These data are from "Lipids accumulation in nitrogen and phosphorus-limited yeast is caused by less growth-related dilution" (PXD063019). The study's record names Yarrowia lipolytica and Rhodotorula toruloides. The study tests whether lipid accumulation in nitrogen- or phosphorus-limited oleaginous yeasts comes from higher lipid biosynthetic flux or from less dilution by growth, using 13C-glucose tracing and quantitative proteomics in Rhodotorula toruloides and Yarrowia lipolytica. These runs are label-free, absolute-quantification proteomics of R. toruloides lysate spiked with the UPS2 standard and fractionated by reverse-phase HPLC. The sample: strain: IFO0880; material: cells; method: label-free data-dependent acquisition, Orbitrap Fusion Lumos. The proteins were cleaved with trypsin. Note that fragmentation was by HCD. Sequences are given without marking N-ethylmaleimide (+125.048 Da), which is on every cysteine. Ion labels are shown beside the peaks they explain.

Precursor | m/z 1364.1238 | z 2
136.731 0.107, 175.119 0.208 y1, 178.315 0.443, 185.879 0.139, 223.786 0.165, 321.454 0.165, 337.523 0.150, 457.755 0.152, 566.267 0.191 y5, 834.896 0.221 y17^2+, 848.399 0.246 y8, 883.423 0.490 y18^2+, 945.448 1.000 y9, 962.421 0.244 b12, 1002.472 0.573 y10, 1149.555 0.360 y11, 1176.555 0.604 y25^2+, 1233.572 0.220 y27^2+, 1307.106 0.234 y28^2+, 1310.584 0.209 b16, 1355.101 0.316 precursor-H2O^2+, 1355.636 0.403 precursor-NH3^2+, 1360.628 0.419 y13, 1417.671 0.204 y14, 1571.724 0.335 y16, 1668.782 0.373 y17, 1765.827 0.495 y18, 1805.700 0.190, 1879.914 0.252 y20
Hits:
1. GGFGGPGGNFGGPPPGGPNFGPPGQGYGNR	very strong, 99%
Formula: C122H167N37O36
Calculated monoisotopic mass: 2726.2374 Da
Matched intensity: 83%
Backbone bonds with an ion: 15 of 29
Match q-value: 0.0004
Protein match: U1 small nuclear ribonucleoprotein 70 kDa (FGENESH: predicted gene_15.42, A0A0K3CR10)
Neutral mass: 2726.233 Da
Residues whose order the peaks leave open: P6-F10, P15-G16, P18-N19, P23-Q25, G26-N29